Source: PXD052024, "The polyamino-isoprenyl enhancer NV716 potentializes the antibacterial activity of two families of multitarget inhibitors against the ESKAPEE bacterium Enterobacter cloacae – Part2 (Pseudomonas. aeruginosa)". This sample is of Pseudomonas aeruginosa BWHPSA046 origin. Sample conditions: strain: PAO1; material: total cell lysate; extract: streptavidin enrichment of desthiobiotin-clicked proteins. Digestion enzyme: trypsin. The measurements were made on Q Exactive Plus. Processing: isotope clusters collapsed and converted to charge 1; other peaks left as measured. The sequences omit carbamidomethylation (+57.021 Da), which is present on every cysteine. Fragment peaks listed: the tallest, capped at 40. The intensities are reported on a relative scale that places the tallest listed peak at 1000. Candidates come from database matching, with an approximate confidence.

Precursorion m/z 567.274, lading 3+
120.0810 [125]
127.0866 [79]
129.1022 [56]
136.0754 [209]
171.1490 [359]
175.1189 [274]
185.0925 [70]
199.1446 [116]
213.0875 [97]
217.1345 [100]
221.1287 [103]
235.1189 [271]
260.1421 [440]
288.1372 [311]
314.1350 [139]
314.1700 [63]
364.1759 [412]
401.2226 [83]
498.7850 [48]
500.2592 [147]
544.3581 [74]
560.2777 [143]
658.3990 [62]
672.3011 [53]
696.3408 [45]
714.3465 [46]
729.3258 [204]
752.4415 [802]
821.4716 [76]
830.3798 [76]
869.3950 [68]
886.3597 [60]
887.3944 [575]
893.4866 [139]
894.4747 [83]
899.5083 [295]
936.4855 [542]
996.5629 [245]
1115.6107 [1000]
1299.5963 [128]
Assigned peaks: y1 at 175.12, y4 at 500.26, y6 at 672.30, y7 at 729.33, y8 at 830.38, y9 at 887.39, y13 at 1299.60, b2 at 288.14, b3 at 401.22, b6 at 714.35, y9-H2O at 869.40, b6-H2O at 696.34, a2 at 260.14, int PDT at 314.14
Interpretation: (carb)-MLLPDTVGTGGDSHTR (85%)
Elemental formula: C69H114N22O26S | Matched intensity: 32% | Bond coverage: 9 of 15 | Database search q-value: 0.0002 | Measured neutral mass: 1698.800 Da